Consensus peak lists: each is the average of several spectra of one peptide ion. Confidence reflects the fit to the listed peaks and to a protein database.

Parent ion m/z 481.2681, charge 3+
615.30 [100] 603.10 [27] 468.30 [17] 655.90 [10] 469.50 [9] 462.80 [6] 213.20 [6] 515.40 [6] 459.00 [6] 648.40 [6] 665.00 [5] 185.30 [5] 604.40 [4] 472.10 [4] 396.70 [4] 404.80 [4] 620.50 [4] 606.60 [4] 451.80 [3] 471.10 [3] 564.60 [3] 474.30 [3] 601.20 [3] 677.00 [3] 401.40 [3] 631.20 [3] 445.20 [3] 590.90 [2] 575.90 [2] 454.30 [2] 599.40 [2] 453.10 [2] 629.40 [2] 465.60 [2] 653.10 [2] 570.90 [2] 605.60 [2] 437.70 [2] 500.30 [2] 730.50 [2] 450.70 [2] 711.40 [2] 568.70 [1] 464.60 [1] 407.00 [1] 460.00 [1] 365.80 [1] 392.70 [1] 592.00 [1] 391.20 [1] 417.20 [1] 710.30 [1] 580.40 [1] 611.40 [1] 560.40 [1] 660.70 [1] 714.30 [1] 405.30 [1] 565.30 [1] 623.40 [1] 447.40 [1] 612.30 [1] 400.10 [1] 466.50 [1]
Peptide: IVTVLDSLTSEHK, secure
Molecular formula: C63H108N16O22 | Calculated monoisotopic mass: 1440.7824 Da | Share of listed intensity explained: 45% | From protein: DNA mismatch repair protein msh2 (msh2, O74773) | Residues: 433-445
Peak identities: y5 (601.20) | y7^2+ (401.40) | y8^2+ (459.00) | y11^2+ (615.30) | y12^2+ (665.00) | b2 (213.20) | b12^2+ (648.40) | y12-H2O^2+ (655.90)

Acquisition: The sample material stems from Schizosaccharomyces pombe. Fragmented using CID. Low-resolution MS/MS; allow 0.5 m/z on fragment masses.